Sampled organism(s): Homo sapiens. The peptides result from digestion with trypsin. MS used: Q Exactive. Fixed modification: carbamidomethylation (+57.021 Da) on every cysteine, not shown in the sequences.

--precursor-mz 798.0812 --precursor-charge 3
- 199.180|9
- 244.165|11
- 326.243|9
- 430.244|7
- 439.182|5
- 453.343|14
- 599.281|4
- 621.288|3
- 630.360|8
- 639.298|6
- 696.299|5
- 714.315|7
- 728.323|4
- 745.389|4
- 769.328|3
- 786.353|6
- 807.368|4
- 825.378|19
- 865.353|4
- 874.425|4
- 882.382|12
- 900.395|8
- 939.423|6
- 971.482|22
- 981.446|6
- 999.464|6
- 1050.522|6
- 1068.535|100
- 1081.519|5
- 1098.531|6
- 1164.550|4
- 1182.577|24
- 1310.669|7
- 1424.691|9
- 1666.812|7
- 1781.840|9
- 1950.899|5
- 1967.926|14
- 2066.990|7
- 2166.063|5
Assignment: LLVVWN[+0.9840]NQNKNPPEDSLWPK
Conf.: 70%
Runners-up: LLVVWNN[+0.9840]QNKNPPEDSLWPK - 20%; LLVVWNNQN[+0.9840]KNPPEDSLWPK - 5%
Protein match: Exostosin-2 (EXT2, Q93063)
Position in protein: 485-504
Observed mass: 2391.222 Da
Identified fragments (top candidate): 199.180: a2 | 244.165: y2 | 326.243: b3 | 430.244: y3 | 439.182: PPED internal | 630.360: y5 | 639.298: PPEDSL internal | 728.323: PEDSLW internal | 745.389: y6 | 874.425: y7 | 971.482: y8 | 1050.522: y9-H2O | 1068.535: y9 | 1182.577: y10 | 1310.669: y11 | 1666.812: y14 | 1781.840: y15 | 1950.899: y16-NH3 | 1967.926: y16 | 2066.990: y17 | 2166.063: y18